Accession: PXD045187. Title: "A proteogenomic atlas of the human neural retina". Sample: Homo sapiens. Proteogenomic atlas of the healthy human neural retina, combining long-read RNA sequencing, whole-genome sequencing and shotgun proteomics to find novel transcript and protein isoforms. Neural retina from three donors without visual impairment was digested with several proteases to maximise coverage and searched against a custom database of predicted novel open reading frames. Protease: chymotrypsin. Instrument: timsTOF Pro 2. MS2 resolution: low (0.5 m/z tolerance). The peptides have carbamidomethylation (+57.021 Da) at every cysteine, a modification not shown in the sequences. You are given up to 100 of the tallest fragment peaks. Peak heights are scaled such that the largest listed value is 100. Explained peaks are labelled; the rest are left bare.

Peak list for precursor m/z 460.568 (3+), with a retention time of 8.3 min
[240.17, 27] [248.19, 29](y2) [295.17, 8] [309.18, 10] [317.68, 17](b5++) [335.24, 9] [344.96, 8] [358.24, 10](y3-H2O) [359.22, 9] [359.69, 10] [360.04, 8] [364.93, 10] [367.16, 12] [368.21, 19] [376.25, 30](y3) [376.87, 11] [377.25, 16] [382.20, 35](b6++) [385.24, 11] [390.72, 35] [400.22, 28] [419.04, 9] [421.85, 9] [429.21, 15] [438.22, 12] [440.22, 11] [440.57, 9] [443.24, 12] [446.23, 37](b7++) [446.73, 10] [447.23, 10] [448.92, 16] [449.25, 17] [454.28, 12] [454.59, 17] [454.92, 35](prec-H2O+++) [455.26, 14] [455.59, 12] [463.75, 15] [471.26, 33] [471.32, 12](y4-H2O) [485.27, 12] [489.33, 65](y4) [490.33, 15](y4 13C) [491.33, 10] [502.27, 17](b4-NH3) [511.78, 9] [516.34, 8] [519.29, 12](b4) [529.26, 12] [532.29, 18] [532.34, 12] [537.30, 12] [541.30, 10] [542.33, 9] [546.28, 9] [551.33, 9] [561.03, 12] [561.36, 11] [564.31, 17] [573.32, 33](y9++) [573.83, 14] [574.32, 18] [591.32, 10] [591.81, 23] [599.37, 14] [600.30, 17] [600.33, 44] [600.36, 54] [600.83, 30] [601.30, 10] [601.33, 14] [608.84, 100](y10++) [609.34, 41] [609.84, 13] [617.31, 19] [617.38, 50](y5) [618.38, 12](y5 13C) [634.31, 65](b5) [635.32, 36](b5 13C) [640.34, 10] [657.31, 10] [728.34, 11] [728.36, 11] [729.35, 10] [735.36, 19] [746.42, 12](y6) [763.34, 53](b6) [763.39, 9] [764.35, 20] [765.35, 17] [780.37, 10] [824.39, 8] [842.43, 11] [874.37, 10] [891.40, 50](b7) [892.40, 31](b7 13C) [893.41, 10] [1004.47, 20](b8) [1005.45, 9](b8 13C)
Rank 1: YARQDEQLQKT
Confidence: almost certain
Formula: C58H94N18O21
Matched intensity: 41%
Backbone bonds with an ion: 8 of 10
From protein: Clathrin light chain A (CLTA, P09496)
Protein positions: 147-157
Taxon: Homo sapiens
Residues the ladder does not order: R3-Q4, K10-T11